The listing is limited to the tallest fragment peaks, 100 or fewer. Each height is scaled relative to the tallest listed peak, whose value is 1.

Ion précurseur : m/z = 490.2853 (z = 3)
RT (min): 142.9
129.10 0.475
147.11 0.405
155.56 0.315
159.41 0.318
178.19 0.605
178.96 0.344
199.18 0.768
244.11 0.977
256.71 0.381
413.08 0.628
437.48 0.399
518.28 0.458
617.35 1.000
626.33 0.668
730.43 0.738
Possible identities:
- IINPMGLLVEELK 90%
Modified residues: none | Chemical formula: C67H117N15O19S | Calculated monoisotopic mass: 1467.8371 Da | Mass error: -2.1 ppm | Explained intensity: 53% | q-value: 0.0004 | Species: Homo sapiens | Neutral mass: 1467.834 Da | Residues whose order the peaks leave open: I1-G6, E10-L12
Marked peaks: 129.10 is y1-H2O; 147.11 is y1; 199.18 is a2; 518.28 is y4; 617.35 is y5; 626.33 is b6; 730.43 is y6

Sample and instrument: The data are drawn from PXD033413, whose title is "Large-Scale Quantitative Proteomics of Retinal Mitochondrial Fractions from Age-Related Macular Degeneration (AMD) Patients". organism=Homo sapiens. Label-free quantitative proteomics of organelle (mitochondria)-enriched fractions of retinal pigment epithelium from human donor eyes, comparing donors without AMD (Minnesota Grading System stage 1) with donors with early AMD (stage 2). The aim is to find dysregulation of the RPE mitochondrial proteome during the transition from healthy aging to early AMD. Sample details: material: retinal pigment epithelium, organelle-enriched fraction; clinical group: early AMD (Minnesota Grading System stage 2). The protease here was trypsin. Data acquired on Orbitrap Fusion Lumos.